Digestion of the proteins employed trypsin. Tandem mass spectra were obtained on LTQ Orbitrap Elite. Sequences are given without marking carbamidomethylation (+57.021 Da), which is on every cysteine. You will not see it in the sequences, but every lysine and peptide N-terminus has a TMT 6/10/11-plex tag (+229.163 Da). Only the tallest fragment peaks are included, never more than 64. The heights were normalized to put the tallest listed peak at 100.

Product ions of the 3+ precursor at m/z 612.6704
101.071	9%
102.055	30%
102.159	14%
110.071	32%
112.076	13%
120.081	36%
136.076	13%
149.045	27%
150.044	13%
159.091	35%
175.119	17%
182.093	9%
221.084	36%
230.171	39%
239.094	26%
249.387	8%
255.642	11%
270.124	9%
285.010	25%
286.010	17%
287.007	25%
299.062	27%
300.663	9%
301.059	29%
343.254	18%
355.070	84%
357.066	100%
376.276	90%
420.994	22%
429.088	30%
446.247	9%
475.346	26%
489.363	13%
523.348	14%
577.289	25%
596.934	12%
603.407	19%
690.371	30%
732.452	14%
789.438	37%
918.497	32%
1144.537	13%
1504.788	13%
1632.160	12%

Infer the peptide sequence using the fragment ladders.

The precursor's neutral mass is 1834.989 Da, given m/z 612.6704 and charge 3+.

y ladder from the C-terminus, baseline water + proton = 19.018:
y1 376.276: +357.258 = K(+229.16)
y2 475.346: +99.070 = V
y3 603.407: +128.061 = Q
y4 732.452: +129.045 = E
The whole peptide (MH+) lies 1103.54 above the last y ion, matching a gap (residues unknown)

b ions read from the N-terminal end; the starting point is a proton (1.007):
b2 446.247: +445.240 = a gap consistent with D + T, or E + S, after taking off the terminal +229.16
b3 577.289: +131.042 = M
b4 690.371: +113.082 = L/I
b5 789.438: +99.067 = V
b6 918.497: +129.059 = E

Between the cleavages of b 918.497 and y 732.452, by the precursor mass: 186.05 = W

These singly charged ions give only part of the sequence: (445.240 Da)MLVEWEQVK. Mass does not tell L from I, so L stands for either.

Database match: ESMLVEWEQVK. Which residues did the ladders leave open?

[TMT6plex]-ES accounts for the 445.240 gap (calc. 445.238).
Calculated mass 1834.990 Da; observed 1834.989 Da.

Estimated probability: 99%
Identified fragments:
376.276	y1
230.171	tag ion
789.438	b5
159.091	imm W
918.497	b6
102.055	imm E
690.371	b4
475.346	y2
577.289	b3
603.407	y3
732.452	y4
446.247	b2
101.071	imm Q